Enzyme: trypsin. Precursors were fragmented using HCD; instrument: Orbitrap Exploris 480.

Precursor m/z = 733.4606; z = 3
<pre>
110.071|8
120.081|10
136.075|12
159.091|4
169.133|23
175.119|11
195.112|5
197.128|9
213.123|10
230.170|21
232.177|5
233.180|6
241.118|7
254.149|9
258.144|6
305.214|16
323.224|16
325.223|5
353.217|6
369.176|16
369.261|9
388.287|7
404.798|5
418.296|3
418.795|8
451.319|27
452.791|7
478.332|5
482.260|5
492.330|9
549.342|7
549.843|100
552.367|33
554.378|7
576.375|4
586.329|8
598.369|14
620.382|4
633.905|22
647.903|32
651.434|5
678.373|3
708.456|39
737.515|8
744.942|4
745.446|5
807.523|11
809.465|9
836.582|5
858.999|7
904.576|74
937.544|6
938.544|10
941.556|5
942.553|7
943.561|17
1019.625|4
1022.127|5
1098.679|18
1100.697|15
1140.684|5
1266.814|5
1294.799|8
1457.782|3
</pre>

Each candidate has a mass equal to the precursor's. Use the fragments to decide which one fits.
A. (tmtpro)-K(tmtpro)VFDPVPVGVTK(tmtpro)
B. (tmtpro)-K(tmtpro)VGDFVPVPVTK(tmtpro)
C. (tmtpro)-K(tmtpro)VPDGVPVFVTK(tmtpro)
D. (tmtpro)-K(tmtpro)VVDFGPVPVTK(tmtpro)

Best fit: A

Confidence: 0.99
Marked peaks: 549.843 b4(2+); 904.576 y6; 708.456 y4; 552.367 y2; 647.903 b6(2+); 451.319 y1; 169.133 int(PV-28); 1098.679 b4; 305.214 tag ion; 1100.697 y8; 598.369 b5(2+); 807.523 y5; 120.081 F immonium; 254.149 int(PVG); 197.128 int(PV); 492.330 b3(2+); 369.261 b1(2+); 1294.799 b6; 737.515 b1; 418.795 b2(2+); 549.342 int(PVPVGV); 452.791 y6(2+); 353.217 int(VPVG); 258.144 int(GVT); 651.434 y3; 836.582 b2